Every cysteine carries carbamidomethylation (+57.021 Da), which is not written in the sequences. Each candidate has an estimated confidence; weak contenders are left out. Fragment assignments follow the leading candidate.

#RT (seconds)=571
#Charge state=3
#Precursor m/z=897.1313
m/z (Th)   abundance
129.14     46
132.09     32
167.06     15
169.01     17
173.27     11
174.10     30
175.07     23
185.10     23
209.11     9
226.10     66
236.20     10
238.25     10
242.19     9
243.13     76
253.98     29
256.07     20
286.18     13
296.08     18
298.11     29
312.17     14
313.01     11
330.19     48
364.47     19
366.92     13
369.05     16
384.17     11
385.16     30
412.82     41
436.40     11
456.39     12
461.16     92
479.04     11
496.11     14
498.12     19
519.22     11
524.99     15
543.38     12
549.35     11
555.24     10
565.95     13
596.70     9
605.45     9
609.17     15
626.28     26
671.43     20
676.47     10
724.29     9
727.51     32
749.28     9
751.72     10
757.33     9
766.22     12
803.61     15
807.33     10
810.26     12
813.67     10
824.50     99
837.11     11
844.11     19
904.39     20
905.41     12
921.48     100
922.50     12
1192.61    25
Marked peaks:
- 175.07: y1
- 226.10: b2-17
- 243.13: b2
- 312.17: b3-18
- 330.19: b3
- 412.82: y7^2+
- 461.16: y8^2+
- 498.12: b5
- 609.17: b6-18
- 727.51: y6
- 810.26: b8-17
- 824.50: y7
- 921.48: y8
- 922.50: y8 isotope
- 1192.61: y11
Best hit: NQSPAEAEKPASSSLPSSPPPQLLTR [90%]
Calculated mass: 2688.3719 Da | Precursor error: +0.1 ppm | Bond coverage: 8 of 25 | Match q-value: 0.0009 | Precursor neutral mass: 2688.372 Da

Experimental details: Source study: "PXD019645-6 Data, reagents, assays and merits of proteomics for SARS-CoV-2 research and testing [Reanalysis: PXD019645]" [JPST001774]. Cleaved with trypsin. The spectra were recorded on Orbitrap Fusion Lumos. Fragment m/z values are accurate only to about 0.5.